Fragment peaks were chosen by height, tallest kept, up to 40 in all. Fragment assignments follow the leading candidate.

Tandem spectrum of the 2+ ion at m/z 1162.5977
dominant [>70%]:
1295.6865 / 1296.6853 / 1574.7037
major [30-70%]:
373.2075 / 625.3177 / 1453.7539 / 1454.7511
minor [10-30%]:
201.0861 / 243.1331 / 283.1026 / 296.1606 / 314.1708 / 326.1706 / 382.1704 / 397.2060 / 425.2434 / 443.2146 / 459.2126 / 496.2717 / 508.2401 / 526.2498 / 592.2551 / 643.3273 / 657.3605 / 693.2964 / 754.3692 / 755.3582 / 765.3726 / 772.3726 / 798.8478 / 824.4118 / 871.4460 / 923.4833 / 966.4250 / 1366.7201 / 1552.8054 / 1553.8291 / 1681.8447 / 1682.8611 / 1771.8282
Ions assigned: 373.2075: y3 +PEK, 657.3605: y6 +QGV, 1295.6865: y12, 1366.7201: y13 +A, 1681.8447: y16 +EVS, 201.0861: b2 +EA, 314.1708: b3 +L, 443.2146: b4 +E, 643.3273: b6 +TV, 772.3726: b7 +E, 871.4460: b8 +V, 1453.7539: b14, 1552.8054: b15 +V, 755.3582: y7-NH3, 296.1606: b3-H2O, 526.2498: b5-H2O, 625.3177: b6-H2O, 754.3692: b7-H2O, 243.1331: int(LE), 326.1706: int(PVE), 397.2060: int(APVE), 1296.6853: y12+i, 1454.7511: b14+i, 1682.8611: y16+i
Top candidate: EALETVEVSAPVEVVDQGVPEK, 99%
Monoisotopic mass: 2323.1795 Da
Precursor error: +0.6 ppm
Intensity explained: 67%
Cleavages seen: 12 of 21
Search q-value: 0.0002

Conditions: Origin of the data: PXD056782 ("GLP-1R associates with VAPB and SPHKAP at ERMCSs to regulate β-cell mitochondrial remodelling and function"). The sample was sourced from Rattus norvegicus. The digest was prepared with trypsin. MS instrument: Q Exactive | fragmentation: HCD.